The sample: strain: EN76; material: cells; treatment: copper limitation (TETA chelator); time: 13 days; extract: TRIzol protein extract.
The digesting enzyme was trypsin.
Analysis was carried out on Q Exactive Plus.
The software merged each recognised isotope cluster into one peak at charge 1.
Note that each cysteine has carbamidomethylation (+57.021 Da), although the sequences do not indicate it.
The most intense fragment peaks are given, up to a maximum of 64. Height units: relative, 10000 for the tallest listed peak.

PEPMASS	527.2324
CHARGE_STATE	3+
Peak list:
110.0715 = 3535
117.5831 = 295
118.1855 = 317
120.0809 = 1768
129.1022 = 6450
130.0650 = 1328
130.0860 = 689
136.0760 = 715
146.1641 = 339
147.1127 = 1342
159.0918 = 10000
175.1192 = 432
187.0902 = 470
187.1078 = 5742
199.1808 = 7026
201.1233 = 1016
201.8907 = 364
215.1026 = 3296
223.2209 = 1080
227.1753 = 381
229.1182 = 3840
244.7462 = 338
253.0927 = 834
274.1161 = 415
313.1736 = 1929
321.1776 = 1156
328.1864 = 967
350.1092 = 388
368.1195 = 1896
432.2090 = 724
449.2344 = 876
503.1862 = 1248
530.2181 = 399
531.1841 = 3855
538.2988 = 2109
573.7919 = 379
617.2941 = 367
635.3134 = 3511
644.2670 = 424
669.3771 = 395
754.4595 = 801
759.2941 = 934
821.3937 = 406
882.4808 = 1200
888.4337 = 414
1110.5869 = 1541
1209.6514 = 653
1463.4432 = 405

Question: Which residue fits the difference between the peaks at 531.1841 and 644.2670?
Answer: Measured gap 113.0829 versus residue mass 113.0841: a match to leucine or isoleucine (L/I).

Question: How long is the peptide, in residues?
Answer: 12 residues.

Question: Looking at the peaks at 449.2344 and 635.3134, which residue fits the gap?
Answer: It works out to 186.0790, which fits tryptophan (W) (residue mass 186.0793).

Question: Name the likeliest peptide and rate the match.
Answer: HDDYIDWWQSSK
Est. probability: 99%

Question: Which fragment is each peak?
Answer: imm H = 110.0715; y1-18 = 129.1022; y1-17 = 130.0860; imm Y = 136.0760; y1 = 147.1127; imm W = 159.0918; internal ID-28 = 201.1233; internal ID = 229.1182; b2 = 253.0927; y3 = 321.1776; b3-18 = 350.1092; b3 = 368.1195; y4-17 = 432.2090; y4 = 449.2344; a4 = 503.1862; b4 = 531.1841; y5 = 635.3134; b5 = 644.2670; b6 = 759.2941; y6 = 821.3937

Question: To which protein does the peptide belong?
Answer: TFIIB-type domain-containing protein (NVIE_012790, A0A060HFY1), residues 54 to 65.

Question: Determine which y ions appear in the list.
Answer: y1, y3, y4, y5 and y6.

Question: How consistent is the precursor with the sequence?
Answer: Using the theoretical m/z of 527.2319, one obtains an error of +0.9 ppm.

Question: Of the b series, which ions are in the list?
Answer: b2, b3, b4, b5 and b6.